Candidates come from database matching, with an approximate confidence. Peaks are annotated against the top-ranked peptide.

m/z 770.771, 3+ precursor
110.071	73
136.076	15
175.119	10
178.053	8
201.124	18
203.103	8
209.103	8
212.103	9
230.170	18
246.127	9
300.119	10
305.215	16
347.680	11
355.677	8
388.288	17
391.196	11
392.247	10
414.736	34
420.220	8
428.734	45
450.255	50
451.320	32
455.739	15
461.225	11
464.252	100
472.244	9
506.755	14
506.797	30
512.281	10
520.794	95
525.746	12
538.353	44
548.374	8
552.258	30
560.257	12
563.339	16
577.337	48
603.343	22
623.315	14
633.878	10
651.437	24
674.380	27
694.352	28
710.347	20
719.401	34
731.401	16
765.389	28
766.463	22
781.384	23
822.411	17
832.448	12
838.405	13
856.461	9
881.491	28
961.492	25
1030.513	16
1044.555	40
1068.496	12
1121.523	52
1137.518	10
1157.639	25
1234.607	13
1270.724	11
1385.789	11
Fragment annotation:
451.320	y1 +K[TMTpro]
538.353	y2 +S
651.437	y3 +L
766.463	y4 +D
881.491	y5 +D
1044.555	y6 +Y
1157.639	y7 +I
1270.724	y8 +I
719.401	b4
856.461	b5 +H
428.734	b5(2+)
464.252	b6(2+) +A
520.794	b7(2+) +L
577.337	b8(2+) +I
633.878	b9(2+) +I
420.220	b5-NH3(2+)
455.739	b6-NH3(2+)
512.281	b7-NH3(2+)
201.124	int(LS)
209.103	int(HA)
110.071	immonium H
136.076	immonium Y
305.215	cleaved tag
Best match: DNGK[TMTpro]HALIIYDDLSK[TMTpro]
Posterior probability: 99%
Also possible: nothing close
Elemental formula: C91[13C]14H170N22[15N]4O31 | Calculated mass: 2309.2876 Da | Cleavages seen: 11 of 14 | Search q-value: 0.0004 | Neutral mass: 2309.291 Da | Residues whose order the peaks leave open: D1-K4

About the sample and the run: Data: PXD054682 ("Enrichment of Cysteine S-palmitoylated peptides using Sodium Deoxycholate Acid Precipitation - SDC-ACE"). Organisms in this study: Acyrthosiphon pisum and Mus musculus. Conditions of this sample: material: tissue membrane protein fraction (pooled TMT mix of six tissues); tmt channels: kidney, heart, brain, liver, brown adipose tissue, white adipose tissue (2 replicates each), tissue mixture; extract: SDC-ACE enriched de-palmitoylated peptides; method: TMTpro labelling, high pH RP fractionation, Orbitrap Exploris 480, HCD; fraction: high pH fraction 05. Protease: trypsin. Fragmentation: HCD.